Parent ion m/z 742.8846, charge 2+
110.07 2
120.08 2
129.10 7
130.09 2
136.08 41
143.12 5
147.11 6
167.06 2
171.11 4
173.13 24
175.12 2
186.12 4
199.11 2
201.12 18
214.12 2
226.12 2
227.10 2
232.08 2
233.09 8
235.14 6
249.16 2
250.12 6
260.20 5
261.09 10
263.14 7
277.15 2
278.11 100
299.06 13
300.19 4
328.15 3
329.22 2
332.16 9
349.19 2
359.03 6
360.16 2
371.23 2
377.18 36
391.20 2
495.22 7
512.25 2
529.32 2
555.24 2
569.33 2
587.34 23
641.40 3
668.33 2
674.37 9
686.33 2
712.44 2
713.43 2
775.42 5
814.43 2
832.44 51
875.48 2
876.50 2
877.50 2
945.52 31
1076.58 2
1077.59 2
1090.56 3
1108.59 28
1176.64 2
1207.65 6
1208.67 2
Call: YNVYIGTSPTELK
Estimated confidence: confident
Not ruled out: nothing close
Precursor mass error: -0.8 ppm
Intensity explained: 75%
Peaks accounted for: 129.10 -> y1-H2O, 130.09 -> y1-NH3, 136.08 -> immonium Y, 143.12 -> int IG-CO, 147.11 -> y1, 171.11 -> int IG, 186.12 -> int NV-CO, 199.11 -> int PT, 214.12 -> int NV, 235.14 -> int VY-CO, 249.16 -> int YI-CO, 250.12 -> a2, 260.20 -> y2, 261.09 -> b2-NH3, 263.14 -> int VY, 277.15 -> int YI, 278.11 -> b2, 328.15 -> int PTE, 349.19 -> a3, 360.16 -> b3-NH3, 371.23 -> y3-H2O, 377.18 -> b3, 569.33 -> y5-H2O, 587.34 -> y5, 674.37 -> y6, 775.42 -> y7, 814.43 -> y8-H2O, 832.44 -> y8, 945.52 -> y9, 1108.59 -> y10, 1207.65 -> y11

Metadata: Sample species: Verticillium dahliae JR2. Sample details: strain: JR2; material: mycelium; medium: simulated xylem medium; time: 2 days; extract: GFP pull-down eluate. Protease used: trypsin. Instrument of acquisition: Q Exactive HF. Where isotope peaks gave a fragment's charge, it was converted to its singly charged m/z.